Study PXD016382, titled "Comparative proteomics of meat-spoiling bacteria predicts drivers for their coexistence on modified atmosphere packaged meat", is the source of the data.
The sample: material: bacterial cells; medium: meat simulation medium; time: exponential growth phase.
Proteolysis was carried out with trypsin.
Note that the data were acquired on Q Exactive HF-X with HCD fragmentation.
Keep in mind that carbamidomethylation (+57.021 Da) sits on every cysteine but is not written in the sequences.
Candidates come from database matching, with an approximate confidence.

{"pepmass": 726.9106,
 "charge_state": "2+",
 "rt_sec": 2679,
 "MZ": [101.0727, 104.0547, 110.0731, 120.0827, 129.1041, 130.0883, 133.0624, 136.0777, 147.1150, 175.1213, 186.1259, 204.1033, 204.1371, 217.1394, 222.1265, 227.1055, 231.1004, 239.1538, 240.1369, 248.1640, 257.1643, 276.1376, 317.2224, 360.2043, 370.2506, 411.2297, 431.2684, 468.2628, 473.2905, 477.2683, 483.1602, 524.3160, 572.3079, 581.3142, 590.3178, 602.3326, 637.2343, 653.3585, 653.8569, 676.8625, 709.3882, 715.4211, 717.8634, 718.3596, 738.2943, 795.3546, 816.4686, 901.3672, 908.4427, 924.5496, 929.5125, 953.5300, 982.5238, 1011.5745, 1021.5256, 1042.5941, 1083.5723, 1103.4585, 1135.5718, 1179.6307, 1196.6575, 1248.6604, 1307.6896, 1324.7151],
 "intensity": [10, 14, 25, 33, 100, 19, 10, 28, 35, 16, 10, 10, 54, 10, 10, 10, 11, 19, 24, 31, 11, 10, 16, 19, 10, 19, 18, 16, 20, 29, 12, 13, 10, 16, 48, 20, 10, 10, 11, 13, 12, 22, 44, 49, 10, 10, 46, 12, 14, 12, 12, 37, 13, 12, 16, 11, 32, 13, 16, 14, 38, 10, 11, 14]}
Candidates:
- KQLTDTIELYTK (very high)
Molecular formula: C65H109N15O22
Mass error: +13.4 ppm
Matched intensity: 41%
Source protein: Uncharacterized protein (CKN69_04945, A0A7Z8G5R7)
Location: 118-129
Neutral mass: 1451.807 Da
Stretches of unproven order: D5-I7
Marked peaks:
y1: 147.1150
y2: 248.1640
y3: 411.2297
y4: 524.3160
y5: 653.3585
y8: 982.5238
y9: 1083.5723
y10: 1196.6575
y11: 1324.7151
b2: 257.1643
b3: 370.2506
b8: 929.5125
b9: 1042.5941
b11^2: 653.8569
y1-H2O: 129.1041
y1-NH3: 130.0883
y10-NH3: 1179.6307
y10-NH3^2: 590.3178
y11-NH3: 1307.6896
b2-H2O: 239.1538
b2-NH3: 240.1369
imm Q: 101.0727
imm Y: 136.0777